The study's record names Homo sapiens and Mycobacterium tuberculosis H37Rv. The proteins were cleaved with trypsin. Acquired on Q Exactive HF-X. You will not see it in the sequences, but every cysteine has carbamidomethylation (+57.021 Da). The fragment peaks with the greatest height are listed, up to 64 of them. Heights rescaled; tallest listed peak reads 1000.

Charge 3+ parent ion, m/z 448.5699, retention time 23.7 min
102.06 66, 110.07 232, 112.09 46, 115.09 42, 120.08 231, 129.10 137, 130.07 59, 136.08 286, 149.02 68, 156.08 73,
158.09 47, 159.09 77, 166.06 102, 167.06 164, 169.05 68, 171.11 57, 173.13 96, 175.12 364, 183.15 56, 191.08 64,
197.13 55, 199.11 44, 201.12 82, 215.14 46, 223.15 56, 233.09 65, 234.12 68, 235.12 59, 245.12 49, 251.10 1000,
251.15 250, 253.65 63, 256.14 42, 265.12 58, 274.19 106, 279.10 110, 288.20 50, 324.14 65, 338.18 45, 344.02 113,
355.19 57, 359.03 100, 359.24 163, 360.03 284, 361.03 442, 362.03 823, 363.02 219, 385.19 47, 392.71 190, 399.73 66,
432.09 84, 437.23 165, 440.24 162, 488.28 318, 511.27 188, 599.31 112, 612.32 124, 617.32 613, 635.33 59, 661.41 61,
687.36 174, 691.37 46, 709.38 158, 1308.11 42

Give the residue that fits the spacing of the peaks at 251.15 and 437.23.
The residue matching the gap of 186.08 is tryptophan (W), residue mass 186.08.

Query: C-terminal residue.
R, that is, arginine.

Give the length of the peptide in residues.
12 residues long.

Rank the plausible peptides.
* LHWPTPTAGAHR (very strong)

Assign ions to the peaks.
617.32  b5-H2O
175.12  y1
251.15  b2
110.07  imm(H)
511.27  y5
437.23  b3
440.24  y4
709.38  y7
612.32  y6
159.09  imm(W)
635.33  b5
355.19  y7²⁺
223.15  a2
158.09  y1-NH3
385.19  int(WPT)
691.37  y7-H2O
112.09  imm(R-NH3)
256.14  y5²⁺

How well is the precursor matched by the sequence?
-1.2 ppm, based on a calculated m/z of 448.5704.

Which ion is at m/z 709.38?
m/z 709.38 is labelled y7, which refers to the last 7 residues (PTAGAHR), charge 1+.

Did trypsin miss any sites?
None.